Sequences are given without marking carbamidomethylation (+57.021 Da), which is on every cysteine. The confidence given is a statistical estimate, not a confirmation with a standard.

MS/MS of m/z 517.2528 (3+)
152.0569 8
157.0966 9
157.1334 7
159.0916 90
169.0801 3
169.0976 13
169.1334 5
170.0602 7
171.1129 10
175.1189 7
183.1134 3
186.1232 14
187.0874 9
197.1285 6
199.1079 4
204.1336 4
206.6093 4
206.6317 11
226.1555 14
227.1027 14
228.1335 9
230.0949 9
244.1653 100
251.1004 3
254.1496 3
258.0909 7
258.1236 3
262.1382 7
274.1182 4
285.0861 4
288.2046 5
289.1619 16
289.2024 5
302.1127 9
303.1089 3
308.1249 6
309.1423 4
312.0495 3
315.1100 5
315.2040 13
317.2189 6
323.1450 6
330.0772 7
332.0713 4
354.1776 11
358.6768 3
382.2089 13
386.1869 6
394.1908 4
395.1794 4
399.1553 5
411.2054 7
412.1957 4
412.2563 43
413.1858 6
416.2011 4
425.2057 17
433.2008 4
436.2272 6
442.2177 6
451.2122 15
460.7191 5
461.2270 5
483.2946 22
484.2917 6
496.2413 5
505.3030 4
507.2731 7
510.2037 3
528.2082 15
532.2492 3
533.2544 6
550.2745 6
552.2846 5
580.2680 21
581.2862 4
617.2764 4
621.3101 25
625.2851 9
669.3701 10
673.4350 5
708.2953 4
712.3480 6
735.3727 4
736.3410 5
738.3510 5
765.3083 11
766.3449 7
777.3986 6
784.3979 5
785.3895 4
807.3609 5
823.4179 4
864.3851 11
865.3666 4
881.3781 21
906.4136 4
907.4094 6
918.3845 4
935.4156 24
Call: [Glu->pyro-Glu]-EGGKPEWDWAPAPK
Confidence in the match: likely
Annotation:
159.0916: Imm-W
169.0801: b4-NH3++
206.6317: y4++
226.1555: y2-H2O
244.1653: y2
315.2040: y3
354.1776: b4
412.2563: y4
483.2946: y5
528.2082: internal-PEWD
580.2680: b6
669.3701: y6
766.3449: b7
784.3979: y7
881.3781: b8

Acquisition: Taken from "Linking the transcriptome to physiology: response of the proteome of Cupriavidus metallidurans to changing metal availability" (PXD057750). Biological source: Cupriavidus metallidurans CH34. Peptides were produced with trypsin as the protease. Precursors were fragmented using HCD; instrument: Orbitrap Exploris 480.